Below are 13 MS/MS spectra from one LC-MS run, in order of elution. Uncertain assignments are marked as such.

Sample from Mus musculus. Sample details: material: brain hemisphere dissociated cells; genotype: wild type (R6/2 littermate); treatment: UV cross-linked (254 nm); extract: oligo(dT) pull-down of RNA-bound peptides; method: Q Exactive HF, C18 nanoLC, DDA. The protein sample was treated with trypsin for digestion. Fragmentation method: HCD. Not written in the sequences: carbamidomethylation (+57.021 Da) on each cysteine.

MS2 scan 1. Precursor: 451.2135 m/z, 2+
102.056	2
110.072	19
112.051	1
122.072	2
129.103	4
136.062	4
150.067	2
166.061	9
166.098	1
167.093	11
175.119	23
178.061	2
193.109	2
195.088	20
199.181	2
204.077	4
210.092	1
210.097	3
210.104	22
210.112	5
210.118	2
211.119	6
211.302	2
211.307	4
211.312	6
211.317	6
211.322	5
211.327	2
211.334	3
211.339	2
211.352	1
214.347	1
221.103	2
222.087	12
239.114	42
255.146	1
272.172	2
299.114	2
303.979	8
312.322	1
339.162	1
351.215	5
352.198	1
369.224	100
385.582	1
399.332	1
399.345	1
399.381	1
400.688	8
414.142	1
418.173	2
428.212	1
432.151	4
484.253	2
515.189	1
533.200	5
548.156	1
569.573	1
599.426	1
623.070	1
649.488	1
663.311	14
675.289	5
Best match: unidentified
Observed mass: 900.412 Da

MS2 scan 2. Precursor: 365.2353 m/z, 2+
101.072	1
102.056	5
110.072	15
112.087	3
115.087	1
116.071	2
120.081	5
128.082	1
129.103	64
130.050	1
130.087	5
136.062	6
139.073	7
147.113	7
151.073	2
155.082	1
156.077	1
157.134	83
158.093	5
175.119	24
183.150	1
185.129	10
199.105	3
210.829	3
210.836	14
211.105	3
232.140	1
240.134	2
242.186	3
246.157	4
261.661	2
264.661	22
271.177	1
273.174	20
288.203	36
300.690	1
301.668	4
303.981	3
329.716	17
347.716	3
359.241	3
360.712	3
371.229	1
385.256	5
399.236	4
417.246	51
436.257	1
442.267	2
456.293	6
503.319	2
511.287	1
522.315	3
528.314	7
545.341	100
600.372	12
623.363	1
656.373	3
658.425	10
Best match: not identified
Observed mass: 728.456 Da

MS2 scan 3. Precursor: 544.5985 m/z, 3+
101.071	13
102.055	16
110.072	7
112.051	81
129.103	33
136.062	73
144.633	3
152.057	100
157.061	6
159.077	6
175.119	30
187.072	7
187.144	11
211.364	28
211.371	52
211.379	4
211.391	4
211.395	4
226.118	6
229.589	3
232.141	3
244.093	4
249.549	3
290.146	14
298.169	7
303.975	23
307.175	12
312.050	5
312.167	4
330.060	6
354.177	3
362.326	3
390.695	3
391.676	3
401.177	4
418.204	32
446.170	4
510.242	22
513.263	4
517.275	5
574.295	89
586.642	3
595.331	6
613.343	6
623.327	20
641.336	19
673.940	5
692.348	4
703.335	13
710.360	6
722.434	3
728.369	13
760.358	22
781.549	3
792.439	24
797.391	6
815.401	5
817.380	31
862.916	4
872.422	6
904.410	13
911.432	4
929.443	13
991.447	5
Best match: EGGR[+14.0157]GGISSGGEGVQDR
ID confidence: 85%
Modified residues: methylation on R4; Chemical formula: C63H106N24O27; Matched intensity: 44%; Organism: Mus musculus; Observed mass: 1630.774 Da
Assigned peaks: 101.07: Q immonium, 102.06: a1+, 159.08: a2+, 175.12: y1+, 187.07: b2+, 244.09: b3+, 290.15: y2+, 312.17: b7-H2O++, 401.18: y3-NH3+, 418.20: y3+, 510.24: b6-H2O+, 517.28: y4+, 574.30: y5+, 613.34: a7+, 623.33: b7-H2O+, 641.34: b7+, 703.34: y6+, 710.36: b8-H2O+, 728.37: b8+, 760.36: y7+, 797.39: b9-H2O+, 815.40: b9+, 817.38: y8+, 872.42: b10+, 904.41: y9+, 911.43: b11-H2O+, 929.44: b11+, 991.45: y10+

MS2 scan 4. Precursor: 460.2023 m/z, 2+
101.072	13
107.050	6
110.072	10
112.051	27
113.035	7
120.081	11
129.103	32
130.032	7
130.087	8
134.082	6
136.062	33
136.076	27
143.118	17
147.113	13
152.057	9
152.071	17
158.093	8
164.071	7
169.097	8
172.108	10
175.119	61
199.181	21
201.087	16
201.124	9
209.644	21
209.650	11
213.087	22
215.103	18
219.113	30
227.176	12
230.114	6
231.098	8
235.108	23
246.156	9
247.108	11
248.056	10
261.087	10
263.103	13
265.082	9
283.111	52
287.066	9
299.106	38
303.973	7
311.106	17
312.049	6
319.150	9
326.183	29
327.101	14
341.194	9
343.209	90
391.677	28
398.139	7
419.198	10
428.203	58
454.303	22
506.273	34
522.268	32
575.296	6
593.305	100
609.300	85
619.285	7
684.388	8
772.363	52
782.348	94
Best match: no peptide assigned
Observed mass: 918.390 Da

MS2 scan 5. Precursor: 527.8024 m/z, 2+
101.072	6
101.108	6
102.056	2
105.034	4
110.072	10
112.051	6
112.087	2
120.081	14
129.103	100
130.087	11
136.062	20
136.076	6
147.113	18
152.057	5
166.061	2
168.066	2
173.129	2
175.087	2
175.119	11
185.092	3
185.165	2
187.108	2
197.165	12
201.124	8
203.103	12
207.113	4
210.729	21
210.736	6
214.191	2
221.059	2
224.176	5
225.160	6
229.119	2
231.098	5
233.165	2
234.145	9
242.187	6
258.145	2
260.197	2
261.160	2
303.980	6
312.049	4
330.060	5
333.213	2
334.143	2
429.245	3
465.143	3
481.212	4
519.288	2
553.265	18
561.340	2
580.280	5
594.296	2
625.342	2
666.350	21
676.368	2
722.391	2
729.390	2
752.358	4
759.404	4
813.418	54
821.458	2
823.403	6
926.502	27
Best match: KLFIGM[+31.9898]VSK
ID confidence: 90%
Modified residues: dioxidation on M6; Chemical formula: C48H83N11O13S; Matched intensity: 59%; Organism: Mus musculus; Observed mass: 1053.590 Da
Assigned peaks: 101.11: a1+, 120.08: F immonium, 129.10: y1-H2O+, 130.09: y1-NH3+, 147.11: y1+, 214.19: a2+, 224.18: b2-H2O+, 225.16: b2-NH3+, 234.15: y2+, 242.19: b2+, 333.21: y3+, 334.14: int. IGM[+31.9898], 481.21: int. FIGM[+31.9898], 519.29: p-NH3++, 553.27: y5+, 666.35: y6+, 722.39: b6+, 813.42: y7+, 821.46: b7+, 926.50: y8+

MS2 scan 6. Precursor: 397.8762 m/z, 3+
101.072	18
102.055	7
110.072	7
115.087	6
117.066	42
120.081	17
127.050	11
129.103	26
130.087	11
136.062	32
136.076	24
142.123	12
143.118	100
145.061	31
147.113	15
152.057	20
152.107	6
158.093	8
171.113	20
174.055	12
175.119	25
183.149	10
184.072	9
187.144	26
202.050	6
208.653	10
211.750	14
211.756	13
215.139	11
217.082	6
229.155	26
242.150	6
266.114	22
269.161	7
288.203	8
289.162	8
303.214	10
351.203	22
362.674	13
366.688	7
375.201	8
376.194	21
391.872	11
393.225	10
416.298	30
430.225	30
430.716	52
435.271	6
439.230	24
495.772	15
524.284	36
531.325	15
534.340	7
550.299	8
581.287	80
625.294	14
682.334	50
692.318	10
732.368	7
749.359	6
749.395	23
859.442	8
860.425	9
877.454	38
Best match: GSGIQW[+31.9898]DLRK
ID confidence: 90%
Modified residues: dioxidation on W6; Chemical formula: C51H82N16O17; Matched intensity: 41%; Organism: Mus musculus; Observed mass: 1190.607 Da
Assigned peaks: 101.07: Q immonium, 117.07: a2+, 127.05: b2-H2O+, 129.10: y1-H2O+, 130.09: y1-NH3+, 145.06: b2+, 147.11: y1+, 184.07: b3-H2O+, 208.65: y3++, 303.21: y2+, 366.69: y5-NH3++, 375.20: y5++, 391.87: p-H2O+++, 416.30: y3+, 430.23: y6-H2O++, 430.72: y6-NH3++, 439.23: y6++, 495.77: y7++, 524.28: y8++, 531.33: y4+, 732.37: y5-NH3+, 749.40: y5+, 859.44: y6-H2O+, 860.43: y6-NH3+, 877.45: y6+

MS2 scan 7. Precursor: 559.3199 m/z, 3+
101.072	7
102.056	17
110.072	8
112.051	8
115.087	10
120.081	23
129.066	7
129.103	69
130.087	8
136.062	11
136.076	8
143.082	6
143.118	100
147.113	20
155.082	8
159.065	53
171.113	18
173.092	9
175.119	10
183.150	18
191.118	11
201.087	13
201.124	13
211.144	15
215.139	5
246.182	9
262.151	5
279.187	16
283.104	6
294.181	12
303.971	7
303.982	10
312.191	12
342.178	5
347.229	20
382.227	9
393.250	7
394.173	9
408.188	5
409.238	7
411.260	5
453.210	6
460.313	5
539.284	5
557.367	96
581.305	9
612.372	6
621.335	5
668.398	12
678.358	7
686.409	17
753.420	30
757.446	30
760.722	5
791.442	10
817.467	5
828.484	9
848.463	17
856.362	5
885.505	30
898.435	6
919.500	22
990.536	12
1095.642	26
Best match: GLNGQ[-17.0265]KPLGAAEPITVK
ID confidence: 80%
Lower-ranked matches: GLN[-17.0265]GQKPLGAAEPITVK (prob. 10%)
The fragments leave the site open.
Organism: Mus musculus; Observed mass: 1674.938 Da
Assigned peaks (best match): 101.07: int. GA-CO, 102.06: E immonium, 115.09: int. AA-CO, 129.07: int. GA, 129.10: y1-H2O+, 130.09: y1-NH3+, 143.08: int. AA, 143.12: a2+, 147.11: y1+, 171.11: b2+, 173.09: int. AE-CO, 183.15: int. PL-CO, 201.09: int. AE, 201.12: int. TV, 211.14: int. PL, 215.14: int. IT, 246.18: y2+, 279.19: y5++, 283.10: int. NGQ[-17.0265], 294.18: int. PIT-H2O, 312.19: int. PIT, 342.18: b4+, 347.23: y3+, 411.26: int. PITV, 453.21: b5+, 460.31: y4+, 539.28: int. PLGAAE, 557.37: y5+, 581.31: b6+, 612.37: y12++, 668.40: y6-H2O+, 678.36: b7+, 686.41: y6+, 753.42: y15++, 757.45: y7+, 791.44: b8+, 828.48: y8+, 848.46: b9+, 885.51: y9+, 919.50: b10+, 990.54: b11+, 1095.64: y11+

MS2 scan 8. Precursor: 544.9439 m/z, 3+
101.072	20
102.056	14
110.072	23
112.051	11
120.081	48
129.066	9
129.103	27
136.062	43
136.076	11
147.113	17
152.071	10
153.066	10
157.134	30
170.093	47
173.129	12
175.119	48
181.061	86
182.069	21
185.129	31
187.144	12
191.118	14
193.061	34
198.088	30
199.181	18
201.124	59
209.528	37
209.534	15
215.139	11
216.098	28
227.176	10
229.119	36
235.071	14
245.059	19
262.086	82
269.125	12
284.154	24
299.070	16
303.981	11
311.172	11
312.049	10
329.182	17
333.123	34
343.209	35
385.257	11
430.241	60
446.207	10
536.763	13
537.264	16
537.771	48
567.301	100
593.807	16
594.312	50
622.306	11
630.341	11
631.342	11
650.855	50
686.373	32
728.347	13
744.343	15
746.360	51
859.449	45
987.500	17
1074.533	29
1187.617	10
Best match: no peptide assigned
Observed mass: 1631.810 Da

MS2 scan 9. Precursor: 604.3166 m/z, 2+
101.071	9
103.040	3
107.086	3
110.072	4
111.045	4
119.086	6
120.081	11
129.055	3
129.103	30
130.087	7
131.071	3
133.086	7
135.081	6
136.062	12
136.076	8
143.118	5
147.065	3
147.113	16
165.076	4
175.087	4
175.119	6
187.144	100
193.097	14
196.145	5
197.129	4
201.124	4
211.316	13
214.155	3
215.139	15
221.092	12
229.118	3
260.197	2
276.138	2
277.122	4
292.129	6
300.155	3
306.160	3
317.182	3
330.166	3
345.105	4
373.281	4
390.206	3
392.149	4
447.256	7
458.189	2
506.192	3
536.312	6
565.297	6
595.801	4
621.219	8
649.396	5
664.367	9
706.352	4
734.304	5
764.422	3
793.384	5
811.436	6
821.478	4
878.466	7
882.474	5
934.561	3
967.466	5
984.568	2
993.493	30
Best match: TLDNDIM[+31.9898]LIK
ID confidence: 90%
Modified residues: dioxidation on M7; Chemical formula: C51H90N12O19S; Matched intensity: 53%; Observed mass: 1206.619 Da
Assigned peaks: 129.10: y1-H2O+, 130.09: y1-NH3+, 147.11: y1+, 187.14: a2+, 197.13: b2-H2O+, 201.12: int. LD-CO, 215.14: b2+, 229.12: int. LD, 260.20: y2+, 277.12: int. IM[+31.9898], 330.17: b3+, 345.11: int. DND, 373.28: y3+, 390.21: int. IM[+31.9898]L, 392.15: int. DIM[+31.9898], 458.19: int. LDND, 506.19: int. NDIM[+31.9898], 536.31: y4+, 595.80: p-NH3++, 649.40: y5+, 764.42: y6+, 878.47: y7+, 993.49: y8+

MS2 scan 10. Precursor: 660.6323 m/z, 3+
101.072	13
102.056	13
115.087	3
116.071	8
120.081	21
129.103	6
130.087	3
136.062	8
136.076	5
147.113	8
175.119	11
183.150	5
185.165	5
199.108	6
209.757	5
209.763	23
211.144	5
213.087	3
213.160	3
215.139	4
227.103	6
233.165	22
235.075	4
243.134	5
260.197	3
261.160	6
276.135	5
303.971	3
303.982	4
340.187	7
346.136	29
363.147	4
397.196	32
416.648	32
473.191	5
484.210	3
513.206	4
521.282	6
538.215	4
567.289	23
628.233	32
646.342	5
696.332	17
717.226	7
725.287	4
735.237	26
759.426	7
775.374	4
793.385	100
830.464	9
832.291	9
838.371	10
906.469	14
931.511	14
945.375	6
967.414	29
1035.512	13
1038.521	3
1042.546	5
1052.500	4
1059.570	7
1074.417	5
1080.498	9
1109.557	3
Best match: no peptide assigned
Observed mass: 1978.875 Da

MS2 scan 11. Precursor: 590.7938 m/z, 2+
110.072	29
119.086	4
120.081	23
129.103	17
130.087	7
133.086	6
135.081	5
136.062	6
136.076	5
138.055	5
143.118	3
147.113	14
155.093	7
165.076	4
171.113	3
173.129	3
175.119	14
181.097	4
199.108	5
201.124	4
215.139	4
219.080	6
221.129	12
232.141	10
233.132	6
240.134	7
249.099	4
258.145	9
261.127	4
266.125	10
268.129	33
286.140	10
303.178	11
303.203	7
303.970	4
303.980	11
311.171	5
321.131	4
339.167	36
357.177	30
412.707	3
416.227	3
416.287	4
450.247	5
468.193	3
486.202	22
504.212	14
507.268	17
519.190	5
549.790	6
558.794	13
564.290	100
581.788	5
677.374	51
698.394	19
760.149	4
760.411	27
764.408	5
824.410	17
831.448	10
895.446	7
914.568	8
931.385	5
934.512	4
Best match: [+27.9949]-LGSAM[+15.9949]IGGFAGR
ID confidence: 90%
Modified residues: formylation on the N-terminus and oxidation on M5; Chemical formula: C50H81N15O16S; Matched intensity: 66%; Organism: Mus musculus; Observed mass: 1179.573 Da
Assigned peaks: 120.08: F immonium, 171.11: a2+, 175.12: y1+, 181.10: b2-H2O+, 199.11: b2+, 219.08: int. AM[+15.9949], 232.14: y2+, 233.13: int. M[+15.9949]I-CO, 258.15: a3+, 261.13: int. M[+15.9949]I, 268.13: b3-H2O+, 286.14: b3+, 303.18: y3+, 339.17: b4-H2O+, 357.18: b4+, 412.71: y8++, 450.25: y4+, 486.20: b5-H2O+, 504.21: b5+, 507.27: y5+, 558.79: p-CH4SO++, 564.29: y6+, 581.79: p-H2O++, 677.37: y7+, 760.41: y8-CH4SO+, 824.41: y8+, 831.45: y9-CH4SO+, 895.45: y9+

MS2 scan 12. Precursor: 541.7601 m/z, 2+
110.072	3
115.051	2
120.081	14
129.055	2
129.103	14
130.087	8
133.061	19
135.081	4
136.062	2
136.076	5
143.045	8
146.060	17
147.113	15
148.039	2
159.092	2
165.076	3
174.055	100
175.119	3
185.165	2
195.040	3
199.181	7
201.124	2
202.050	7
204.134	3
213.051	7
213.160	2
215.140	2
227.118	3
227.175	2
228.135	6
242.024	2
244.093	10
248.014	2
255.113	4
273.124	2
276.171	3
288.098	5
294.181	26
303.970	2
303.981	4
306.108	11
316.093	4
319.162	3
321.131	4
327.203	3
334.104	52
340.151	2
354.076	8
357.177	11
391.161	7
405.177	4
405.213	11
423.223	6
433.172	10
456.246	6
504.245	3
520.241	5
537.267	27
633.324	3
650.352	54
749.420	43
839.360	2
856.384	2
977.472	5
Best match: DW[+31.9898]VLNEFK
ID confidence: 90%
Modified residues: dioxidation on W2; Chemical formula: C50H71N11O16; Matched intensity: 59%; Organism: Mus musculus; Observed mass: 1081.506 Da
Assigned peaks: 120.08: F immonium, 129.10: y1-H2O+, 130.09: y1-NH3+, 147.11: y1+, 159.09: W immonium, 185.17: int. VL-CO, 213.16: int. VL, 228.14: int. LN, 244.09: int. NE, 276.17: y2-H2O+, 294.18: y2+, 306.11: a2+, 316.09: b2-H2O+, 327.20: int. VLN, 334.10: b2+, 357.18: int. LNE, 391.16: int. NEF, 405.18: a3+, 405.21: y3-H2O+, 423.22: y3+, 433.17: b3+, 456.25: int. VLNE, 504.25: int. LNEF, 520.24: y4-NH3+, 537.27: y4+, 633.32: y5-NH3+, 650.35: y5+, 749.42: y6+

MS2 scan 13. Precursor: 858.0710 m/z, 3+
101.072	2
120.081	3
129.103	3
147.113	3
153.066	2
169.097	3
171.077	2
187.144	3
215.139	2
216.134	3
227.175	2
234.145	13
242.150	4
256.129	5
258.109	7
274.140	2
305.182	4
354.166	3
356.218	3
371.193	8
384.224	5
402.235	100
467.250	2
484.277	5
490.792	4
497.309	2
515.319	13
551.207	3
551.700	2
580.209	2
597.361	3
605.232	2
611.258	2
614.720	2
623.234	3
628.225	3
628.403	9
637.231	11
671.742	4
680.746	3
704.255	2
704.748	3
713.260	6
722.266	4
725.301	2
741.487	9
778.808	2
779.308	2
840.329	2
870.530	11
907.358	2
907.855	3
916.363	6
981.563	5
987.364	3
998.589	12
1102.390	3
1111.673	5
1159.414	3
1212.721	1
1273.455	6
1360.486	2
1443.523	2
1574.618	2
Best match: N[+0.9840]GPGFHNDM[+15.9949]DGNSTIQELLIPASK
ID confidence: 95%
Modified residues: deamidation on N1 and oxidation on M9; Chemical formula: C109H170N30O40S; Matched intensity: 90%; Organism: Mus musculus; Observed mass: 2571.191 Da
Assigned peaks: 101.07: Q immonium, 120.08: F immonium, 129.10: y1-H2O+, 147.11: y1+, 169.10: int. PA, 187.14: int. TI-CO, 215.14: int. TI, 216.13: y2-H2O+, 227.18: int. LL, 234.15: y2+, 242.15: int. IQ, 256.13: int. PAS, 258.11: int. QE, 305.18: y3+, 356.22: int. ELL, 371.19: int. IQE, 384.22: y4-H2O+, 402.24: y4+, 484.28: int. IQEL, 490.79: y9-H2O++, 497.31: y5-H2O+, 515.32: y5+, 551.70: b10++, 580.21: b11++, 611.26: b6+, 628.23: b12-H2O++, 628.40: y6+, 637.23: b12++, 671.74: b13-H2O++, 680.75: b13++, 722.27: b14-H2O++, 725.30: b7+, 741.49: y7+, 778.81: b15-H2O++, 779.31: b15-H2O++ M+1, 840.33: b8+, 870.53: y8+, 907.36: b17-H2O++, 907.86: b17-NH3++, 916.36: b17++, 981.56: y9-NH3+, 987.36: b9+, 998.59: y9+, 1102.39: b10+, 1111.67: y10+, 1159.41: b11+, 1212.72: y11+, 1273.46: b12+, 1360.49: b13+, 1443.52: b14-H2O+, 1574.62: b15+